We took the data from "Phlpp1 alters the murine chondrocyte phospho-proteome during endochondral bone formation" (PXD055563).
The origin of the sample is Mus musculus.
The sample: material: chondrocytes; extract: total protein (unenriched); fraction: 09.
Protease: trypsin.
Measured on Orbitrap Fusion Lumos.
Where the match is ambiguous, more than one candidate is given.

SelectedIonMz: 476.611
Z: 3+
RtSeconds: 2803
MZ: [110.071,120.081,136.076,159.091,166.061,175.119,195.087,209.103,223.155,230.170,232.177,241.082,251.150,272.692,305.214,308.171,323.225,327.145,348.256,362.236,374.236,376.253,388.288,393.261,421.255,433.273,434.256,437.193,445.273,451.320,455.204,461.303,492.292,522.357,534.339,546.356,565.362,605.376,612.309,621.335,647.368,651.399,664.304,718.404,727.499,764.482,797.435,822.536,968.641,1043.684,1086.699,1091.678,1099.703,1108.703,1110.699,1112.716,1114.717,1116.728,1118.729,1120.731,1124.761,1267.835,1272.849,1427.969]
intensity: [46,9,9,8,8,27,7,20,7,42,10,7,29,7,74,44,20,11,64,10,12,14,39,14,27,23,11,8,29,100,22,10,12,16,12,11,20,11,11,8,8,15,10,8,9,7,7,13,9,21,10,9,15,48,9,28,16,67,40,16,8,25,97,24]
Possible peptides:
- IHGIIAEENK[TMTpro] 99%
Modified residues: a TMTpro tag on K10
Intensity explained: 28%
Protein's organism: Mus musculus
Measured neutral mass: 1426.811 Da
Annotation:
451.320: y1 +K[TMTpro]
565.362: y2 +N
251.150: b2 +IH
308.171: b3 +G
421.255: b4 +I
534.339: b5 +I
605.376: b6 +A
223.155: a2
393.261: a4
110.071: imm(H)
305.214: intact tag